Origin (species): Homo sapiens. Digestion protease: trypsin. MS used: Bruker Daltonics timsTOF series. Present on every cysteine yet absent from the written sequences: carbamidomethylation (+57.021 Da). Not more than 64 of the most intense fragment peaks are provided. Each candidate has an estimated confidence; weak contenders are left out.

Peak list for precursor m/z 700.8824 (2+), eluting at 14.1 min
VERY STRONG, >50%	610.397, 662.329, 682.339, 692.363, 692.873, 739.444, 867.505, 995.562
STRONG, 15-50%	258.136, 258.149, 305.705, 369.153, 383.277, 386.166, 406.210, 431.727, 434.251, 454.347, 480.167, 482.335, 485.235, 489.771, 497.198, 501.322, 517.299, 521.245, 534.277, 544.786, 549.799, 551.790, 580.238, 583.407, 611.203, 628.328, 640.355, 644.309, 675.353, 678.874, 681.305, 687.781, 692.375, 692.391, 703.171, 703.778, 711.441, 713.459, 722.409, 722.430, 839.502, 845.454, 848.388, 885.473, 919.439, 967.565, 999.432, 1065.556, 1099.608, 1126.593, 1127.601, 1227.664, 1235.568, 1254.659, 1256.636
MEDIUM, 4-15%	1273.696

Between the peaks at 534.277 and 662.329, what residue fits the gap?
That is a gap of 128.052, so it matches glutamine (Q) (residue mass 128.059).

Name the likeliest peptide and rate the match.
{"RLLVQEQQMQK": "99%"}

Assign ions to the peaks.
[(258.149, "y2-NH3+"), (305.705, "b5++"), (383.277, "b3+"), (386.166, "int(QEQ)"), (406.210, "y3+"), (434.251, "b7++"), (485.235, "int(VQEQ)"), (489.771, "b8-NH3++"), (534.277, "y4+"), (610.397, "b5+"), (662.329, "y5+"), (692.375, "precursor-NH3++"), (739.444, "b6+"), (867.505, "b7+"), (919.439, "y7+"), (967.565, "a8+"), (995.562, "b8+"), (1126.593, "b9+"), (1127.601, "b9+ 13C"), (1254.659, "b10+")]

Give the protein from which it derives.
Ras GTPase-activating protein nGAP (RASAL2, Q9UJF2), residues 1013 to 1023.

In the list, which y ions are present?
y3, y4, y5 and y7.

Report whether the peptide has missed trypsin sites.
1, located after R1.

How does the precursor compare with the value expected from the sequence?
Compared with the calculated m/z (700.8876), the error amounts to -7.4 ppm.